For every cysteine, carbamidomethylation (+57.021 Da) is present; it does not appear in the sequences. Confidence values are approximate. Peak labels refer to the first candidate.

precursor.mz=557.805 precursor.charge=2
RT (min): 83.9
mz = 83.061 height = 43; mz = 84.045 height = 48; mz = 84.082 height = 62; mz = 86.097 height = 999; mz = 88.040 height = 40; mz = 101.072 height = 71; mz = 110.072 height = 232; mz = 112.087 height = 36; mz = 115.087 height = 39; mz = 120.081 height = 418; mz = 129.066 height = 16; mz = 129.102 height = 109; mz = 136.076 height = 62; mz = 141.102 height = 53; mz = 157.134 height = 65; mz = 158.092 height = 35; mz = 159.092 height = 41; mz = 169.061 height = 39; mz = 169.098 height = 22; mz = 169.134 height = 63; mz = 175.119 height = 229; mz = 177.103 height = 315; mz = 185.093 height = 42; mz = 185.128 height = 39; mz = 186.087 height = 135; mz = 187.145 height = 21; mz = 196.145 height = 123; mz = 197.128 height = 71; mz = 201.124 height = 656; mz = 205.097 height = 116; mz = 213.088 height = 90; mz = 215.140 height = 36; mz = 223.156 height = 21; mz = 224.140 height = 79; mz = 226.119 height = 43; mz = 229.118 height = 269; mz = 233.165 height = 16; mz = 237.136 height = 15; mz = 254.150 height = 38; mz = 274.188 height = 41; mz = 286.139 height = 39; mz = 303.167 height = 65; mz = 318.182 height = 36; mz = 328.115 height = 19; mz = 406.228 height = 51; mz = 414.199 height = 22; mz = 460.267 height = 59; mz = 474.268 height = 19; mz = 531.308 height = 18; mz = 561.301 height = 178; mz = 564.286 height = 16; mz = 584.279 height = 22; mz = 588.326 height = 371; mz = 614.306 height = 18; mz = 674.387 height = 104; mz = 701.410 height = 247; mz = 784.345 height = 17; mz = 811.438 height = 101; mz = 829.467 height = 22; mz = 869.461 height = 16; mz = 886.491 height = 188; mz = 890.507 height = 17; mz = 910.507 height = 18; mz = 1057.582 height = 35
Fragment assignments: y1 +R 175.119; y2 +V 274.188; y3 +W 460.267; y4 +A 531.308; y5 +G 588.326; y6 +L 701.410; y7 +Q 829.467; y8 +G 886.491; b2 +DL 229.118; b3 +G 286.139; b4 +Q 414.199; y1-NH3 158.092; y8-NH3 869.461; a1 88.040; a2 201.124; internal-GA 129.066; internal-GQ 186.087; Imm-Q-NH3 84.045; Imm-L/I 86.097; Imm-Q 101.072; Imm-R-NH3 112.087; Imm-W 159.092
Peptide call: DLGQLGAWVR
Probability correct: 99%
Mods: none
Chemical formula: C50H79N15O14
Calculated mass: 1113.5931 Da
Explained intensity: 55%
Backbone bonds with an ion: 8 of 9
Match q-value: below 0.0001
Precursor neutral mass: 1113.595 Da

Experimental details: Sample: Paracoccus denitrificans PD1222. The sample: strain: PD1222; material: cells; time: mid-exponential phase; extract: SDS lysate, tryptic peptides (SP3). Protease for the digest: trypsin. The instrument was Q Exactive.